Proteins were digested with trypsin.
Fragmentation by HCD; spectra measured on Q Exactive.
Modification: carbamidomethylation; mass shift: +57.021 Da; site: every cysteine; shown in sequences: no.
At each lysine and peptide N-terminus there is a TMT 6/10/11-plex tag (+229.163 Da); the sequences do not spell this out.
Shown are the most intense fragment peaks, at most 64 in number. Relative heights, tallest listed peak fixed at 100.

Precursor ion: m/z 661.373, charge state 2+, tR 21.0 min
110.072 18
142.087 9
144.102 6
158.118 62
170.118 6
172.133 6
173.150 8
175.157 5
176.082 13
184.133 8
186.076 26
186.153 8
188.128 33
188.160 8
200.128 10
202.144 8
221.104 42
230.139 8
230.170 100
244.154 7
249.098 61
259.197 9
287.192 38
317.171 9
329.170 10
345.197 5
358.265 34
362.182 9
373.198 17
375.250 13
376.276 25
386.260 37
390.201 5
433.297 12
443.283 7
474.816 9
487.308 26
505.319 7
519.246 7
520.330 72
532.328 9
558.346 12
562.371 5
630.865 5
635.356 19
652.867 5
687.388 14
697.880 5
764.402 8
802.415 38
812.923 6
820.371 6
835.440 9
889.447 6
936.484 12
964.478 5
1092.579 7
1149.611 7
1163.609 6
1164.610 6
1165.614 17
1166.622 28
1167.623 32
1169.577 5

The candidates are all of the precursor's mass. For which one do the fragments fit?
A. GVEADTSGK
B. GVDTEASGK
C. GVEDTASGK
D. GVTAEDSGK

Option: D; peptide: GVTAEDSGK.

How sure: 0.99
Identified fragments: tag ion 230.170, y3 520.330, b6 802.415, b1 287.192, b2 386.260, a2 358.265, b3 487.308, y1 376.276, y4 635.356, b5 687.388, y2 433.297, y7 936.484, b4 558.346, a1 259.197, y6 835.440, y5 764.402, b7 889.447